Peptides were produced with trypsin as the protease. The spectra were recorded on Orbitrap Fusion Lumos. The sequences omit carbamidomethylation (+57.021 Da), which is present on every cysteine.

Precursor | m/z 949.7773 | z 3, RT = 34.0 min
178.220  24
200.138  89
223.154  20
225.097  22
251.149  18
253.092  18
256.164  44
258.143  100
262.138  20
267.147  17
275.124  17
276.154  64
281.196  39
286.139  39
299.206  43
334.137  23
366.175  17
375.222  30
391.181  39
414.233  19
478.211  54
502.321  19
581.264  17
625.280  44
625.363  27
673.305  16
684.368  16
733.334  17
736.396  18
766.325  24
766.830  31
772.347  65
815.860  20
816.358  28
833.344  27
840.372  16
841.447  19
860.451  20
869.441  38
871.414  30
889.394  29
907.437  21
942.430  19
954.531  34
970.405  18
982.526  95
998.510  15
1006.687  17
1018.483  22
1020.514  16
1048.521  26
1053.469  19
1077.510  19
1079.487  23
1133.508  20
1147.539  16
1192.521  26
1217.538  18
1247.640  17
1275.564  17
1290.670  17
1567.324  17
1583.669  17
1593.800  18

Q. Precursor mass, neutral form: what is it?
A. From (m/z − 1.00728) × 3 we get 2846.310 Da.

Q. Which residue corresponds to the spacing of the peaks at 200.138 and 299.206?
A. The separation is 99.068, consistent with valine (V) at residue mass 99.068.

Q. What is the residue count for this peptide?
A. Length: 24 residues.

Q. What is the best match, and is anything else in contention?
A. AKVDAFIDHHLQDSHDFVFFSDEK
Reliability: 99%

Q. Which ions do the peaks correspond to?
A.
  200.138 b2
  258.143 y2-H2O
  276.154 y2
  281.196 b3-H2O
  286.139 int VDA
  299.206 b3
  334.137 int DAF
  366.175 int IDH
  391.181 y3
  414.233 b4
  478.211 y4
  625.280 y5
  772.347 y6
  860.451 b8
  871.414 y7
  1018.483 y8
  1133.508 y9
  1247.640 b11
  1583.669 y13-NH3

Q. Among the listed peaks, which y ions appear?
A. y2, y3, y4, y5, y6, y7, y8 and y9.

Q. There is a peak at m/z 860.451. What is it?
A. What appears at m/z 860.451 is b8, namely the first 8 residues (AKVDAFID), charge 1+.

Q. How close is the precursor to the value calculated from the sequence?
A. By calculation the m/z is 949.7839, which means an error of -7.0 ppm.

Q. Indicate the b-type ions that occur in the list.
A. b2, b3, b4, b8 and b11.